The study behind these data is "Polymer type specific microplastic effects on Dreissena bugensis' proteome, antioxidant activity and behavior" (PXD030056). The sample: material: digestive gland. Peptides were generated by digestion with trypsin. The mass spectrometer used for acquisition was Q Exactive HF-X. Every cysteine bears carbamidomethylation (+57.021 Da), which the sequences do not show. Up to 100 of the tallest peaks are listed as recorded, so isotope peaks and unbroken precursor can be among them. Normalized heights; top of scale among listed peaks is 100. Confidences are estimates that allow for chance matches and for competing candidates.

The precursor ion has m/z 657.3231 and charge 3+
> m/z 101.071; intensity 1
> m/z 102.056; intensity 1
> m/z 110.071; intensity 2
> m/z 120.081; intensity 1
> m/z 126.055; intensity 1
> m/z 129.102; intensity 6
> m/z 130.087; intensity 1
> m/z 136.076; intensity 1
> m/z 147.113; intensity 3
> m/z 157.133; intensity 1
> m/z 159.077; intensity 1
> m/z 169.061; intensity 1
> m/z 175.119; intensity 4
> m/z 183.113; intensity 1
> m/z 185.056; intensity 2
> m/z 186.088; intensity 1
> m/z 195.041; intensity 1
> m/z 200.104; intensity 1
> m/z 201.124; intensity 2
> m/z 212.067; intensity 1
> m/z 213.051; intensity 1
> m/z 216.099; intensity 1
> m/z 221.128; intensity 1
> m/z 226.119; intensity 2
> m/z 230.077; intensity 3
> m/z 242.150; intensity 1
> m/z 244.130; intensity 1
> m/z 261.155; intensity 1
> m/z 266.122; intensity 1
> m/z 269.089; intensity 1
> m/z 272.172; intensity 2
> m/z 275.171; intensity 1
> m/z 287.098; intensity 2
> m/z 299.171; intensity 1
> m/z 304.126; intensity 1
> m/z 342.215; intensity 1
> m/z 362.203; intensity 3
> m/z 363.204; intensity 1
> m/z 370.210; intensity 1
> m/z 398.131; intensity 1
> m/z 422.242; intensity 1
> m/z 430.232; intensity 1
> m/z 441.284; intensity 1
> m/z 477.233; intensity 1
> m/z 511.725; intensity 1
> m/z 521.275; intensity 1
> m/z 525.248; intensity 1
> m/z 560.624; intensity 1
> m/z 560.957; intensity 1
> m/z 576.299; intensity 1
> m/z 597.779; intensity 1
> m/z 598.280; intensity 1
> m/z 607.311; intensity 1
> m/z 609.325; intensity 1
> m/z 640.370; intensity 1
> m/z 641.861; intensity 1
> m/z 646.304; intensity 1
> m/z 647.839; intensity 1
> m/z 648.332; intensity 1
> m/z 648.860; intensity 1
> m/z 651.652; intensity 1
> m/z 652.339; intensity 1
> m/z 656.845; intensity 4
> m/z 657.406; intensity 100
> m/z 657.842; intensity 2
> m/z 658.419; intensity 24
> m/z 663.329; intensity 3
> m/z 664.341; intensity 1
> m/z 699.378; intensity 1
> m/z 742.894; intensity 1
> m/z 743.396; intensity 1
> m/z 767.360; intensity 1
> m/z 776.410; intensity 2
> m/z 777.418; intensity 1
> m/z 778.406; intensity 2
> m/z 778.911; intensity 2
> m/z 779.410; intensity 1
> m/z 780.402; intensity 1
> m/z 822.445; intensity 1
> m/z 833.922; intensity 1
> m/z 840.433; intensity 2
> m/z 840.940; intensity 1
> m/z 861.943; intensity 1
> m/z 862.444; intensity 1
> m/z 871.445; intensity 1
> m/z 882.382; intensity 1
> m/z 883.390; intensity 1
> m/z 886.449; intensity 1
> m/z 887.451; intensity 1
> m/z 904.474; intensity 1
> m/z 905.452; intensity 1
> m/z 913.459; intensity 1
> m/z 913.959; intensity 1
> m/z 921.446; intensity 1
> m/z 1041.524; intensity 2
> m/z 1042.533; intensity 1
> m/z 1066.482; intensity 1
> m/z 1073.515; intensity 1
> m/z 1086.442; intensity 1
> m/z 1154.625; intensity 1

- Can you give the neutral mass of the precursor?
  1968.947 Da, i.e. (m/z − 1.00728) × 3.

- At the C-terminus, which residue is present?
  It is lysine (K).

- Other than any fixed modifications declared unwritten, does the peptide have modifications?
  Nope.

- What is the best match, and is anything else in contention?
  DNGQASDKIHQISVDTNK (prob. 99%)

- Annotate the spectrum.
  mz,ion
101.071,imm(Q)
110.071,imm(H)
129.102,y1-H2O
130.087,y1-NH3
147.113,y1
159.077,AS internal
183.113,IS-H2O internal
186.088,GQ internal
200.104,QA internal
201.124,IS internal
212.067,b2-H2O
213.051,b2-NH3
216.099,TN internal
230.077,b2
242.150,QI internal
244.130,y2-NH3
261.155,y2
269.089,b3-H2O
287.098,b3
362.203,y3
363.204,y3 isotope
398.131,b4-NH3
477.233,y4
521.275,y9 2+
576.299,y5
597.779,b11 2+
598.280,b11 2+ isotope
641.861,y11 2+
646.304,y6-NH3
651.652,precursor-NH3 3+
663.329,y6
699.378,y12 2+
742.894,y13 2+
743.396,y13 2+ isotope
776.410,y7
777.418,y7 isotope
778.406,y14 2+
778.911,y14 2+ isotope
779.410,y14 2+ 2nd isotope
833.922,y15-NH3 2+
861.943,y16-H2O 2+
862.444,y16-H2O 2+ isotope
886.449,y8-H2O
887.451,y8-NH3
904.474,y8
1041.524,y9
1042.533,y9 isotope
1066.482,b10
1154.625,y10